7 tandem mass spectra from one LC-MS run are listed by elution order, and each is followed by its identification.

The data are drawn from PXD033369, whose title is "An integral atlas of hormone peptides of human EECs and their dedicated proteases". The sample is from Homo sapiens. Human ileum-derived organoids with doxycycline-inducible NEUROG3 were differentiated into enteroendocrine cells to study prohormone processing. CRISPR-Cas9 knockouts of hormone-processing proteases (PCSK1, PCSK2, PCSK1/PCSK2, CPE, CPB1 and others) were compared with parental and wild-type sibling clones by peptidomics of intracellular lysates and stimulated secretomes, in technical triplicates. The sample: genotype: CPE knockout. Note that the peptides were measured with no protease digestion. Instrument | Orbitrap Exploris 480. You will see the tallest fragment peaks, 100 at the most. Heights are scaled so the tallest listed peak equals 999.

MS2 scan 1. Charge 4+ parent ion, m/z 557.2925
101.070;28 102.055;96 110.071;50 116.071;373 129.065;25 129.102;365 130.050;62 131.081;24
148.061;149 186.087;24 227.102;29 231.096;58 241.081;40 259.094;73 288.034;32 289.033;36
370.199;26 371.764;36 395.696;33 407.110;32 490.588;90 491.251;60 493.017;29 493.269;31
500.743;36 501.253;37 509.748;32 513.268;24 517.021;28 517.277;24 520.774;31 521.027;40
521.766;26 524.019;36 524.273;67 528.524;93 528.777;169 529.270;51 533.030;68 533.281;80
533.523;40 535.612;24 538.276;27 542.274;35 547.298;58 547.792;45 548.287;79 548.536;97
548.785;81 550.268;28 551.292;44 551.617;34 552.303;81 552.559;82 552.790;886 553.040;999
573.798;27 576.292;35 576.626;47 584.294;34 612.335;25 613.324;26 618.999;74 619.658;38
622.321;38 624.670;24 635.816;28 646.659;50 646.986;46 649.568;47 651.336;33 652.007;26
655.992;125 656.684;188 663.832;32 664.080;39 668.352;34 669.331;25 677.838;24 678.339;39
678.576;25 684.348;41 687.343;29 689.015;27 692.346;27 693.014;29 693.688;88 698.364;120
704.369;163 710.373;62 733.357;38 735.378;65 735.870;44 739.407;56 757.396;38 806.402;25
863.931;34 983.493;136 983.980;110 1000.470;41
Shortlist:
* EEIKKEPEKPIDREKTC[Carbamidomethyl]P, highly likely
Molecular formula: C95H160N26O33S | Precursor mass error: +2.1 ppm | Bond coverage: 8 of 17 | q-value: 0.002 | Protein match: Histone deacetylase complex subunit SAP18 (SAP18, O00422) | Precursor neutral mass: 2225.141 Da
Marked peaks: 102.055 -> a1 | 116.071 -> y1 | 227.102 -> int. EP | 231.096 -> a2 | 241.081 -> b2-H2O | 259.094 -> b2 | 370.199 -> b6-H2O²⁺ | 395.696 -> y6²⁺ | 490.588 -> y12³⁺ | 500.743 -> y8-H2O²⁺ | 509.748 -> y8²⁺ | 529.270 -> int. DREK | 547.298 -> b9-H2O²⁺ | 547.792 -> b9-NH3²⁺ | 552.790 -> precursor-H2O⁴⁺ | 553.040 -> precursor-NH3⁴⁺ | 576.292 -> y14³⁺ | 576.626 -> y14³⁺+i | 613.324 -> y10-H2O²⁺ | 618.999 -> y15³⁺ | 622.321 -> y10²⁺ | 656.684 -> y16³⁺ | 677.838 -> y11-H2O²⁺ | 678.339 -> y11-NH3²⁺ | 704.369 -> b17³⁺ | 710.373 -> b12-NH3²⁺ | 735.378 -> y12²⁺ | 739.407 -> b6-H2O | 757.396 -> b6 | 863.931 -> y14²⁺ | 983.493 -> b8 | 1000.470 -> y8-H2O

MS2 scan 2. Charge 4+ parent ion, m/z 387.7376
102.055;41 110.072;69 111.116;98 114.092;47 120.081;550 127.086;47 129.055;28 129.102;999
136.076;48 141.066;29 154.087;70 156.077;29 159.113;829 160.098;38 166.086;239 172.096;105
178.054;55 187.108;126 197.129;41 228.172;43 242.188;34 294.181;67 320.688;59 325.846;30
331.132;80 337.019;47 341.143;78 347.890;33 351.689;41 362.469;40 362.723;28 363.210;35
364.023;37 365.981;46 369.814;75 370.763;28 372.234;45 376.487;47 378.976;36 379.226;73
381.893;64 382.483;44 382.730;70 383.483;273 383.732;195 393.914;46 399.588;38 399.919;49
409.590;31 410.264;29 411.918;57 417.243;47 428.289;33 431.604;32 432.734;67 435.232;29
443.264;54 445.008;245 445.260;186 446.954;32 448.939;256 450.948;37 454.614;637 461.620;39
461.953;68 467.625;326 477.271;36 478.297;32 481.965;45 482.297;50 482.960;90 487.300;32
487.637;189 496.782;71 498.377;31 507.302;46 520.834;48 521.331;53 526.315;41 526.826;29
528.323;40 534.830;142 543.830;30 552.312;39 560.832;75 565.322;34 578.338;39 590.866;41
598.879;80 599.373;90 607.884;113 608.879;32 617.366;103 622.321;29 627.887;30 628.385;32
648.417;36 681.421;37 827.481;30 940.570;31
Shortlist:
* SVKIKKNKDNVKF, almost certain
Molecular formula: C70H122N20O19 | Precursor mass error: +1.1 ppm | Bond coverage: 11 of 12 | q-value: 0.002 | Protein match: Large ribosomal subunit protein eL38 (RPL38, P63173) | Precursor neutral mass: 1546.921 Da
Marked peaks: 120.081 -> Imm-F | 159.113 -> a2 | 166.086 -> y1 | 187.108 -> b2 | 197.129 -> y3²⁺ | 294.181 -> y2 | 347.890 -> b9³⁺ | 365.981 -> y12⁴⁺ | 383.483 -> precursor-NH3⁴⁺ | 383.732 -> precursor-NH3⁴⁺+i | 411.918 -> y10³⁺ | 428.289 -> b4 | 432.734 -> y7²⁺ | 454.614 -> y11³⁺ | 461.620 -> b12³⁺ | 487.637 -> y12³⁺ | 496.782 -> y8²⁺ | 498.377 -> int. KIKK | 507.302 -> y4 | 521.331 -> b9²⁺ | 552.312 -> y9-NH3²⁺ | 560.832 -> y9²⁺ | 578.338 -> b10²⁺ | 617.366 -> y10²⁺ | 622.321 -> y5 | 627.887 -> b11²⁺ | 628.385 -> b11²⁺+i | 681.421 -> y11²⁺

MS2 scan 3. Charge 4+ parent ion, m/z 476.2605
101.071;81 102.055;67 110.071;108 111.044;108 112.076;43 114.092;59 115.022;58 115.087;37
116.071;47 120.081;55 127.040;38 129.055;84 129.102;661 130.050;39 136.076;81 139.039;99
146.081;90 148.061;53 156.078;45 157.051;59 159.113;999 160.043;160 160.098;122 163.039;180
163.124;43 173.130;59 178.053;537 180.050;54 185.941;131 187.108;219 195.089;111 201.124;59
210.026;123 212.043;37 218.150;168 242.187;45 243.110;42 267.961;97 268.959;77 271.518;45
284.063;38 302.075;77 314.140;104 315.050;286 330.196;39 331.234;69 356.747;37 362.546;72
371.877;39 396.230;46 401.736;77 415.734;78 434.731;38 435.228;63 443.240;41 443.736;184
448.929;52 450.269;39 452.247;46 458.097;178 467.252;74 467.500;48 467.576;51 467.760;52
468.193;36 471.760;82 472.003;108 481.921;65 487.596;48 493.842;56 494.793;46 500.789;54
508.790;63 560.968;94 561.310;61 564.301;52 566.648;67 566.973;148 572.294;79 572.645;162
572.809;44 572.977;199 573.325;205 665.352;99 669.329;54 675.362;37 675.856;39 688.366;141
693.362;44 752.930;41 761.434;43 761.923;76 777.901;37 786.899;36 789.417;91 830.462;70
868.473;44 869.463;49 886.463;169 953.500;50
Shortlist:
* SVGHHLGKSIPTDNQIKA, almost certain
Molecular formula: C82H136N26O26 | Precursor mass error: +0.5 ppm | Bond coverage: 10 of 17 | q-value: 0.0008 | Protein match: NAD(P)H dehydrogenase [quinone] 1 (NQO1, P15559) | Precursor neutral mass: 1901.013 Da
Marked peaks: 101.071 -> Imm-Q | 110.071 -> Imm-H | 159.113 -> a2 | 187.108 -> b2 | 201.124 -> y2-NH3 | 218.150 -> y2 | 331.234 -> y3 | 371.877 -> b11³⁺ | 434.731 -> y8-H2O²⁺ | 435.228 -> y8-NH3²⁺ | 443.240 -> b9-H2O²⁺ | 443.736 -> y8²⁺ | 452.247 -> b9²⁺ | 471.760 -> precursor-H2O⁴⁺ | 472.003 -> precursor-NH3⁴⁺ | 481.921 -> b14³⁺ | 508.790 -> b10²⁺ | 572.645 -> y16³⁺ | 572.977 -> y16³⁺+i | 573.325 -> y5 | 665.352 -> b13²⁺ | 688.366 -> y6 | 761.434 -> y14²⁺ | 777.901 -> b15-NH3²⁺ | 789.417 -> y7 | 886.463 -> y8

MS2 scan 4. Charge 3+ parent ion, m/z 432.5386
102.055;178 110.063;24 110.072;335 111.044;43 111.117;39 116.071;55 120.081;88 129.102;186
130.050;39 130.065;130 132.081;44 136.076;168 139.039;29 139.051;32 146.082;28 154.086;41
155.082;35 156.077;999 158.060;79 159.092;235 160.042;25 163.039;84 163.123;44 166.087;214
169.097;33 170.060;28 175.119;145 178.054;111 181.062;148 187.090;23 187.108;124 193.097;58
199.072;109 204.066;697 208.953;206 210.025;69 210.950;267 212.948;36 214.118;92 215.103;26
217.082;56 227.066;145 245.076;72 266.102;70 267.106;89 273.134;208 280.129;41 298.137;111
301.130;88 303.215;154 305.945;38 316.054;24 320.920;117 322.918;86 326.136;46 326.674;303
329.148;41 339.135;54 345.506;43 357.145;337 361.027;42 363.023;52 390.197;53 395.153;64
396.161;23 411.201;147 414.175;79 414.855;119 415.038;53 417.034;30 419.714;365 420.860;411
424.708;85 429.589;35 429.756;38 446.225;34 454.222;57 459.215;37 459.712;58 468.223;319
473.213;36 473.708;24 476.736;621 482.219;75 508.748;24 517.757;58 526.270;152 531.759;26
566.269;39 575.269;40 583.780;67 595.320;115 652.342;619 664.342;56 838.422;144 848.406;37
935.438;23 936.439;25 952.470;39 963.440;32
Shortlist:
* EDVNWGYEKR, almost certain
Molecular formula: C57H82N16O19 | Precursor mass error: -0.2 ppm | Bond coverage: 8 of 9 | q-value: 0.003 | Protein match: Secretogranin-1 (CHGB, P05060) | Precursor neutral mass: 1294.594 Da
Marked peaks: 102.055 -> a1 | 136.076 -> Imm-Y | 159.092 -> Imm-W | 175.119 -> y1 | 217.082 -> a2 | 227.066 -> b2-H2O | 245.076 -> b2 | 303.215 -> y2 | 326.136 -> b3-H2O | 326.674 -> y5²⁺ | 329.148 -> int. DVN | 411.201 -> y6-NH3²⁺ | 419.714 -> y6²⁺ | 468.223 -> y7-NH3²⁺ | 476.736 -> y7²⁺ | 517.757 -> y8-NH3²⁺ | 526.270 -> y8²⁺ | 575.269 -> y9-NH3²⁺ | 583.780 -> y9²⁺ | 595.320 -> y4 | 652.342 -> y5 | 838.422 -> y6 | 935.438 -> y7-NH3 | 936.439 -> y7-NH3+i | 952.470 -> y7

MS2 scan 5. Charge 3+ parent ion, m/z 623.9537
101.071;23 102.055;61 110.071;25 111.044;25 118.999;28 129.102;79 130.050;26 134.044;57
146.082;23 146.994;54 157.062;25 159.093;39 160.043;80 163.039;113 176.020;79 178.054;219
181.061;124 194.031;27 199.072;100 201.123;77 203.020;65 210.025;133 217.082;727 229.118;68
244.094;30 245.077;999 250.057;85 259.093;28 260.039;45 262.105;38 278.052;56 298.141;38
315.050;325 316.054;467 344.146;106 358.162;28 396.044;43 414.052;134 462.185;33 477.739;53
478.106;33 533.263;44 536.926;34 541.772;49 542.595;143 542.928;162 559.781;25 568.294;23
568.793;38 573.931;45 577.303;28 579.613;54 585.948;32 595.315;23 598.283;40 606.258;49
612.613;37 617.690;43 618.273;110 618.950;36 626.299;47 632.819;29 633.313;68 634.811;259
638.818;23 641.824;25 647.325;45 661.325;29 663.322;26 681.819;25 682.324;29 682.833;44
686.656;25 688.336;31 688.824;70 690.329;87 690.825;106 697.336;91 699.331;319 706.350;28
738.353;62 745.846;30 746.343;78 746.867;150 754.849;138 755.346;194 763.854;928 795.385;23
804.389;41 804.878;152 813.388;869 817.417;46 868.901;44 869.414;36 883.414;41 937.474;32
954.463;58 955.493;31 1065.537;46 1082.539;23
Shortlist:
* DEVEEWQHRAKEAQD, almost certain
Molecular formula: C78H116N24O30 | Precursor mass error: +5.5 ppm | Bond coverage: 11 of 14 | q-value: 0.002 | Protein match: Ezrin (EZR, P15311) | Precursor neutral mass: 1868.839 Da
Marked peaks: 101.071 -> Imm-Q | 102.055 -> Imm-E | 110.071 -> Imm-H | 134.044 -> y1 | 159.093 -> Imm-W | 201.123 -> int. EV-CO | 217.082 -> a2 | 229.118 -> int. EV | 244.094 -> y2-H2O | 245.077 -> b2 | 259.093 -> int. EE | 262.105 -> y2 | 344.146 -> b3 | 358.162 -> int. EVE | 462.185 -> y4 | 477.739 -> y8²⁺ | 533.263 -> y9-NH3²⁺ | 541.772 -> y9²⁺ | 542.595 -> y13³⁺ | 542.928 -> y13³⁺+i | 618.273 -> precursor-NH3³⁺ | 626.299 -> y10-NH3²⁺ | 634.811 -> y10²⁺ | 661.325 -> y6 | 690.329 -> y11-H2O²⁺ | 690.825 -> y11-NH3²⁺ | 699.331 -> y11²⁺ | 754.849 -> y12-H2O²⁺ | 755.346 -> y12-NH3²⁺ | 763.854 -> y12²⁺ | 804.389 -> y13-H2O²⁺ | 804.878 -> b13²⁺ | 813.388 -> y13²⁺ | 817.417 -> y7 | 868.901 -> b14²⁺ | 954.463 -> y8 | 1082.539 -> y9

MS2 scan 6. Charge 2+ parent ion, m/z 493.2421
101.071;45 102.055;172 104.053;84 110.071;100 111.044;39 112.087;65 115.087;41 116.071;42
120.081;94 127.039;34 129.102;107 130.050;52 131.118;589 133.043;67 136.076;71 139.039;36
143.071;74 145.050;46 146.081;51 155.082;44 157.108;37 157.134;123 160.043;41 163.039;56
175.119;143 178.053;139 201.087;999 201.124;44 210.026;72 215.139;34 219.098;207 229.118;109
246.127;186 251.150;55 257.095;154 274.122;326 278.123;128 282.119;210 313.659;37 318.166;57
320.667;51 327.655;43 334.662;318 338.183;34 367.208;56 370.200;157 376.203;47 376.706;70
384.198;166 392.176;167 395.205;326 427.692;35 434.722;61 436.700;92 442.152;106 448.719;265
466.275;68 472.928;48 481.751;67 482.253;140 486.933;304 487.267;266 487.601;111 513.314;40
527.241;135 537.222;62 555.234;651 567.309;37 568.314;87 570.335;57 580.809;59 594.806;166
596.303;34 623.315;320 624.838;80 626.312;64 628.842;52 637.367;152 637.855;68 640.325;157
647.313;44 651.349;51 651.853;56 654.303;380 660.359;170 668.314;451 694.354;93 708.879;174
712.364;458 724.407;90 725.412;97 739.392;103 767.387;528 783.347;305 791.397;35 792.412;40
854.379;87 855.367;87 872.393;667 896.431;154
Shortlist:
* LC[Carbamidomethyl]GSHLVEA, almost certain
Molecular formula: C41H68N12O14S | Precursor mass error: -0.2 ppm | Bond coverage: 7 of 8 | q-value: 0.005 | Precursor neutral mass: 984.470 Da
Marked peaks: 102.055 -> Imm-E | 110.071 -> Imm-H | 133.043 -> Imm-C(cam) | 201.087 -> y2-H2O | 201.124 -> int. VE-CO | 219.098 -> y2 | 229.118 -> int. VE | 246.127 -> a2 | 251.150 -> int. HL | 274.122 -> b2 | 278.123 -> b5²⁺ | 282.119 -> int. GSH | 318.166 -> y3 | 334.662 -> b6²⁺ | 338.183 -> int. SHL | 384.198 -> b7²⁺ | 395.205 -> int. GSHL | 427.692 -> y8-H2O²⁺ | 436.700 -> y8²⁺ | 442.152 -> int. C[Carbamidomethyl]GSH | 448.719 -> b8²⁺ | 527.241 -> a5 | 537.222 -> b5-H2O | 555.234 -> b5 | 568.314 -> y5 | 640.325 -> a6 | 668.314 -> b6 | 694.354 -> y7-H2O | 712.364 -> y7 | 739.392 -> a7 | 767.387 -> b7 | 854.379 -> y8-H2O | 872.393 -> y8 | 896.431 -> b8

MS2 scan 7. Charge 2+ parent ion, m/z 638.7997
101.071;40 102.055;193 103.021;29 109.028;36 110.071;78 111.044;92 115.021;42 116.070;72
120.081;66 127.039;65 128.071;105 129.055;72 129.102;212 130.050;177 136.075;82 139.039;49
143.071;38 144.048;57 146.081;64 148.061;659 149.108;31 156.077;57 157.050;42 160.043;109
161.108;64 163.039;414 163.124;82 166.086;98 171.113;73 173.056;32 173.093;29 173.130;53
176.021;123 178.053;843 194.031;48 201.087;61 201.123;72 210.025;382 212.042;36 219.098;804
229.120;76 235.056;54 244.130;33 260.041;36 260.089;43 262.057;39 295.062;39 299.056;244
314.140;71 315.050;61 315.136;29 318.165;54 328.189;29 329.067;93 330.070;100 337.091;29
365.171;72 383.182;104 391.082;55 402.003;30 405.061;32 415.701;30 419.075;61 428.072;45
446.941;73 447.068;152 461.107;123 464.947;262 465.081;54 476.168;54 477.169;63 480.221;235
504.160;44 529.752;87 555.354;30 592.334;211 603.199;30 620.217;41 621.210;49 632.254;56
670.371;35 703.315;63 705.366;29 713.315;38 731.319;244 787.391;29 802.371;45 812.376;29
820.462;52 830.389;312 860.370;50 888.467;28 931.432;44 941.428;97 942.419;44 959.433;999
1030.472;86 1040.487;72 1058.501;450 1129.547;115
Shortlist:
* DGSEDKVVEVAE, almost certain
Molecular formula: C52H85N13O24 | Precursor mass error: +1.4 ppm | Bond coverage: 10 of 11 | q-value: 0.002 | Protein match: Amyloid-beta precursor protein (APP, P05067) | Precursor neutral mass: 1275.585 Da
Marked peaks: 102.055 -> Imm-E | 130.050 -> y1-H2O | 148.061 -> y1 | 171.113 -> int. VA | 173.056 -> b2 | 201.087 -> y2-H2O | 201.123 -> int. VE-CO | 219.098 -> y2 | 229.120 -> int. VE | 244.130 -> int. DK | 260.089 -> b3 | 318.165 -> y3 | 328.189 -> int. VVE | 415.701 -> b8²⁺ | 480.221 -> b9²⁺ | 504.160 -> b5 | 529.752 -> b10²⁺ | 632.254 -> b6 | 713.315 -> b7-H2O | 731.319 -> b7 | 812.376 -> b8-H2O | 830.389 -> b8 | 888.467 -> y8 | 931.432 -> a9 | 941.428 -> b9-H2O | 959.433 -> b9 | 1040.487 -> b10-H2O | 1058.501 -> b10 | 1129.547 -> b11